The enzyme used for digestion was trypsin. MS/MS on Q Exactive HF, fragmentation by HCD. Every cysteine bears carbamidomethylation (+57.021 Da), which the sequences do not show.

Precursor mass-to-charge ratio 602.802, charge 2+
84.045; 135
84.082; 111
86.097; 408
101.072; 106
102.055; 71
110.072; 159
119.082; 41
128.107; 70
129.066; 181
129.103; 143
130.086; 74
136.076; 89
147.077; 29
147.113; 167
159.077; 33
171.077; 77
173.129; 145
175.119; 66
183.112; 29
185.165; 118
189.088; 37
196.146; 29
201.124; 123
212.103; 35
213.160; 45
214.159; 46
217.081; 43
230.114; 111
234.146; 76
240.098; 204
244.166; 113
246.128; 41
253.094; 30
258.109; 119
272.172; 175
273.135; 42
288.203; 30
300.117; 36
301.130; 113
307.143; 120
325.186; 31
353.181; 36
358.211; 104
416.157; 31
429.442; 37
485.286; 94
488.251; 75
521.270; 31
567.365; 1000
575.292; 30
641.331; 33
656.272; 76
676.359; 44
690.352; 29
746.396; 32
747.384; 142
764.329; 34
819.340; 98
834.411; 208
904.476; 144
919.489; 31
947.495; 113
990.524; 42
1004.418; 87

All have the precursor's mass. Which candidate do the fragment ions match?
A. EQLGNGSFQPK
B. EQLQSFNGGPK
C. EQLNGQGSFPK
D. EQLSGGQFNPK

Answer: D

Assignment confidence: confident
Interpreted peaks:
- y1, 147.113
- y2, 244.166
- y3, 358.211
- y6, 690.352
- y7, 747.384
- y8, 834.411
- y9, 947.495
- b2, 258.109
- y1-18, 129.103
- y1-17, 130.086
- y4-17, 488.251
- b2-18, 240.098
- b3-18, 353.181
- a1, 102.055
- a2, 230.114
- imm E-18, 84.045
- imm K-17, 84.082
- imm L/I, 86.097
- imm Q, 101.072